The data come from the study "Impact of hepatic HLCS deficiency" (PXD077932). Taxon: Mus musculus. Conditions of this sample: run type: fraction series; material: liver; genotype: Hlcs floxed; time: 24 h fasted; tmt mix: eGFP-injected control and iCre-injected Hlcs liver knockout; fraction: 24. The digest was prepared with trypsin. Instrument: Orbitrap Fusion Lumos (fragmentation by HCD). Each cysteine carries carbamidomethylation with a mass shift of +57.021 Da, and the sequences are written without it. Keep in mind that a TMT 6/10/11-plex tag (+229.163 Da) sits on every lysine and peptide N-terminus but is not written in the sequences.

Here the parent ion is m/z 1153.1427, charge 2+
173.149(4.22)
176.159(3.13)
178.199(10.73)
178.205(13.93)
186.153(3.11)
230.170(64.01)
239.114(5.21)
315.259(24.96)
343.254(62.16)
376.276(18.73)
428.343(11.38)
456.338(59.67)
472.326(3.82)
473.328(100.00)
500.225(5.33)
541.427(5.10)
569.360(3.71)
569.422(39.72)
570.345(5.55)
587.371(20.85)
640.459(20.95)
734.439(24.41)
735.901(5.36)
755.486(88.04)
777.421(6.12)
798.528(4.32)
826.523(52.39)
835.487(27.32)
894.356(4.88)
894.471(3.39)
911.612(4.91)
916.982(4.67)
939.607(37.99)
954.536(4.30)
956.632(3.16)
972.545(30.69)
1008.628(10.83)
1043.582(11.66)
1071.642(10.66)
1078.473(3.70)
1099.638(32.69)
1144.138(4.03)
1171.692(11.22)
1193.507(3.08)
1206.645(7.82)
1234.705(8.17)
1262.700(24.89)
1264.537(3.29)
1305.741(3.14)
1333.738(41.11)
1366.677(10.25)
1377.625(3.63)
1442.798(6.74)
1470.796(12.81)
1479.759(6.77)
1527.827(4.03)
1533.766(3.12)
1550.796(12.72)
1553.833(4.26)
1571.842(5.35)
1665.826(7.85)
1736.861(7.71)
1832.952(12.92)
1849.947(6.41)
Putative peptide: LILADALCYAHTFNPK
Probability: 0.99
Other candidates: none
Monoisotopic mass: 2304.2706 Da; Error: +0.1 ppm; Share of listed intensity explained: 92%; Bond coverage: 15 of 15; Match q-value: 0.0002; From protein: Cytosol aminopeptidase (Lap3, Q9CPY7); Precursor neutral mass: 2304.271 Da
Fragment assignments: [(230.170, "tag ion"), (239.114, "HT internal"), (315.259, "a1"), (343.254, "b1"), (376.276, "y1"), (428.343, "a2"), (456.338, "b2"), (473.328, "y2"), (500.225, "HTFN internal"), (541.427, "a3"), (569.360, "y3-H2O"), (569.422, "b3"), (570.345, "y3-NH3"), (587.371, "y3"), (640.459, "b4"), (734.439, "y4"), (735.901, "b11²⁺"), (755.486, "b5"), (777.421, "b12-H2O²⁺"), (798.528, "a6"), (826.523, "b6"), (835.487, "y5"), (911.612, "a7"), (916.982, "b14²⁺"), (939.607, "b7"), (954.536, "y6-H2O"), (972.545, "y6"), (1043.582, "y7"), (1071.642, "a8"), (1099.638, "b8"), (1144.138, "precursor-H2O²⁺"), (1206.645, "y8"), (1234.705, "a9"), (1262.700, "b9"), (1305.741, "a10"), (1333.738, "b10"), (1366.677, "y9"), (1442.798, "a11"), (1470.796, "b11"), (1479.759, "y10"), (1533.766, "y11-NH3"), (1550.796, "y11"), (1553.833, "b12-H2O"), (1571.842, "b12"), (1665.826, "y12"), (1736.861, "y13"), (1832.952, "b14"), (1849.947, "y14")]